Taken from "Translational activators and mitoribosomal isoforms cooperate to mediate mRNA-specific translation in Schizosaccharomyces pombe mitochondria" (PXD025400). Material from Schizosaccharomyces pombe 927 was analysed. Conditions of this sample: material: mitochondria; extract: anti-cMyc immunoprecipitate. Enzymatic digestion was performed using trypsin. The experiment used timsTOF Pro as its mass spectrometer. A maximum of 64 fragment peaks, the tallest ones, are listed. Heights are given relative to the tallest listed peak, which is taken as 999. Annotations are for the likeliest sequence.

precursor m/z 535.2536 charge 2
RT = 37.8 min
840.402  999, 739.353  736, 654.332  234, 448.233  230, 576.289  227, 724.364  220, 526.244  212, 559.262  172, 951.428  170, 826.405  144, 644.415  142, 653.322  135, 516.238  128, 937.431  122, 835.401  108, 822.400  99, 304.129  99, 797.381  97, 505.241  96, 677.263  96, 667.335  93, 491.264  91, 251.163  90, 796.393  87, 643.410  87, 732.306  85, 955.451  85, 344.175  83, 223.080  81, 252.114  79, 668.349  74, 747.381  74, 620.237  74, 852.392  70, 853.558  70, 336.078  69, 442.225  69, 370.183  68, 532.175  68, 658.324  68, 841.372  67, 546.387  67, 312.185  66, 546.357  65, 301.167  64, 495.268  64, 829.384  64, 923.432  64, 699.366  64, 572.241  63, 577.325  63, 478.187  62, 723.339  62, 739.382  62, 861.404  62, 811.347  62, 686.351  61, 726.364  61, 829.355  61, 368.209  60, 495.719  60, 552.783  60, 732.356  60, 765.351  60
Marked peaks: 448.233 is y3 +SWR, 576.289 is y4 +Q, 739.353 is y5 +Y, 370.183 is y5²⁺, 840.402 is y6 +T, 344.175 is y2-NH3, 559.262 is y4-NH3, 822.400 is y6-H2O, 951.428 is y7-NH3, 526.244 is p-H2O²⁺
First choice: TQTYQSWR
Conf.: very high, 98%
Modifications: none | Chemical formula: C47H68N14O15 | Theoretical neutral mass: 1068.4989 Da | Precursor mass error: -5.8 ppm | Matched intensity: 40% | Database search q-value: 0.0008 | Protein: Protein sco1 (sco1, O42899) | Position in protein: 44-51 | Species: Schizosaccharomyces pombe | Order not fixed by the main ion series: T1-Q2, S6-R8